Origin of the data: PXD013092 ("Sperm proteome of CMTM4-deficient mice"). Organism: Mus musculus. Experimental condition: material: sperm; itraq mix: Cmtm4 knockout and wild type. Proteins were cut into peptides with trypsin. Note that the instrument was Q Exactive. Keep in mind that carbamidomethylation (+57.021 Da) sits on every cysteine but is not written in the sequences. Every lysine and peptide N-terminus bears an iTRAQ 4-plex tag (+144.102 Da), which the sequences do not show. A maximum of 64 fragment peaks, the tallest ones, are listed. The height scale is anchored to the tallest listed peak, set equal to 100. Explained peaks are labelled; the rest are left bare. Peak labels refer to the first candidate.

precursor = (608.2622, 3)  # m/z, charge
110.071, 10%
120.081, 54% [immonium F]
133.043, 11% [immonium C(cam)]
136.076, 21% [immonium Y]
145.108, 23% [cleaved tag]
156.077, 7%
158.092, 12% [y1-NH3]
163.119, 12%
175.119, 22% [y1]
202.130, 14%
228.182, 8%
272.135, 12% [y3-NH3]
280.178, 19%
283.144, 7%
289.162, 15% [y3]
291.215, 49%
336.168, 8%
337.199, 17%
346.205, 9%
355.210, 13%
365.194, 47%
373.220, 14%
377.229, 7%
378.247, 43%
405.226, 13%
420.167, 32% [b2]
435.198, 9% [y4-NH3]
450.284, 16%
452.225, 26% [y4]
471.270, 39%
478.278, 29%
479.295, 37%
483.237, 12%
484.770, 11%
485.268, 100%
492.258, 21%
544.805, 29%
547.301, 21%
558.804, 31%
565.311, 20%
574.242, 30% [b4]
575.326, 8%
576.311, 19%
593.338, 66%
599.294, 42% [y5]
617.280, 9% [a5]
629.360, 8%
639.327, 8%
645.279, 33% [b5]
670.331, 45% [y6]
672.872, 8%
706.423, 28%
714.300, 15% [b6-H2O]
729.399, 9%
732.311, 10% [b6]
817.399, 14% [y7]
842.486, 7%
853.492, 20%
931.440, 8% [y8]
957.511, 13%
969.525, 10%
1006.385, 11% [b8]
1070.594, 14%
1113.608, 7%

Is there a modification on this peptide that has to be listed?
The answer is no.

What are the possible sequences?
1. DCPGASCNFAFYGGR - secure

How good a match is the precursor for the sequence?
Against the calculated m/z of 608.2634, the error is -2.0 ppm.

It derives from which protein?
Choline transporter-like protein 5 (Slc44a5, Q5RJI2), residues 426 to 440.